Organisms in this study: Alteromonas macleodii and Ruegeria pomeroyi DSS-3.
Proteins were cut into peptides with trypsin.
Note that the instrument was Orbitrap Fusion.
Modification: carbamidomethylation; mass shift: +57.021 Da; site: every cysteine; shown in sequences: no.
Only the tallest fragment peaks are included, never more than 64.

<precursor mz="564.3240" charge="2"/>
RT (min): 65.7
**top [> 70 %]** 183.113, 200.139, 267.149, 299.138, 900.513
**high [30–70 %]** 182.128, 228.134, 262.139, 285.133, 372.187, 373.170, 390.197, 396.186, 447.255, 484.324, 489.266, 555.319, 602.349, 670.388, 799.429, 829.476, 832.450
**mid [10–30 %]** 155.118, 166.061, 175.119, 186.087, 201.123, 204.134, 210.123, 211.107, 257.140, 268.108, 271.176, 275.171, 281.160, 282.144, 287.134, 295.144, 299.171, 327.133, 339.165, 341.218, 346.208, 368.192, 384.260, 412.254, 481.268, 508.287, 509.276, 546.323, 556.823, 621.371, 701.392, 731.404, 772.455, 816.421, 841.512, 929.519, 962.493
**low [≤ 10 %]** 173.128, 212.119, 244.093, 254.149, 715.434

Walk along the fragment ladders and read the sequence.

The precursor, m/z 564.3240 with charge state 2+, has neutral mass 1126.633 Da.

y ions read from the C-terminal end; the starting point is water plus a proton (19.018):
y2 262.139: +243.121 = a gap consistent with D + K, or R + S
y3 390.197: +128.058 = Q
y4 489.266: +99.069 = V
y5 602.349: +113.083 = L/I
y6 715.434: +113.085 = L/I
y7 772.455: +57.021 = G
y8 829.476: +57.021 = G
y9 900.513: +71.037 = A
From the final y ion to the whole peptide (MH+): 227.13 = a gap consistent with A + R, or L/I + N, or Q + V

Starting from a proton (1.007), the b series reads from the N-terminus:
b2 228.134: +227.127 = a gap consistent with A + R, or L/I + N, or Q + V
b3 299.171: +71.037 = A

Reading, N- to C-terminus: [227.127 Da]AGGLLVQ[243.121 Da] (unresolved stretches are given as masses). Any L could be I.

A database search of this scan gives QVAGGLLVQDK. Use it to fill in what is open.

227.127 = QV (calculated 227.127)
243.121 = DK (calculated 243.122)
Calculated mass 1126.635 Da; observed 1126.633 Da.

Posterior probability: 0.99
Labelled peaks:
186.087	internal-AGG
200.139	a2
210.123	b2-H2O
211.107	b2-NH3
228.134	b2
244.093	internal-QD
262.139	y2
271.176	a3
281.160	b3-H2O
282.144	b3-NH3
299.171	b3
339.165	b4-NH3
341.218	internal-LVQ
372.187	y3-H2O
373.170	y3-NH3
390.197	y3
396.186	b5-NH3
489.266	y4
508.287	b6-H2O
555.319	p-H2O++
602.349	y5
621.371	b7-H2O
715.434	y6
772.455	y7
829.476	y8
900.513	y9
Probably co-isolated: FFTGQVTAAGK (2+), giving y2 204.134, y3 275.171, b2 295.144, y4 346.208, y5 447.255, y6 546.323, y8 731.404, y9 832.450